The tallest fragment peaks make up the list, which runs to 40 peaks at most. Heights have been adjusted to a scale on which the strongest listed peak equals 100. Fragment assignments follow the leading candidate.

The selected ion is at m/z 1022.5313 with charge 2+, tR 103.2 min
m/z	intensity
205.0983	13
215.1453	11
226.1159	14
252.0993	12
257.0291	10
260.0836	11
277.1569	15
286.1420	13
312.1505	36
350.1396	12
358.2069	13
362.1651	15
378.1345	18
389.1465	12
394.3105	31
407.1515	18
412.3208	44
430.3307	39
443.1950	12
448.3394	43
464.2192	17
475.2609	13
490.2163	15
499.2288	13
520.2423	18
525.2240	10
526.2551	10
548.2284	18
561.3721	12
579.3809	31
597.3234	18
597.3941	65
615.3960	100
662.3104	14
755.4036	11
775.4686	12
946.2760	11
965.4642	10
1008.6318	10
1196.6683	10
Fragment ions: 597.3234: y5+, 407.1515: b4+, 389.1465: b4-H2O+, 260.0836: b3+
Proposed sequence: DGSFVLTESTAILIYLSSK 0.60 / other 0.40
Precursor neutral mass: 2043.048 Da

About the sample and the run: Sample origin: Rattus norvegicus. Recorded for this sample: strain: Sprague-Dawley; material: liver tissue. The digesting enzyme was trypsin. Spectra from impact II.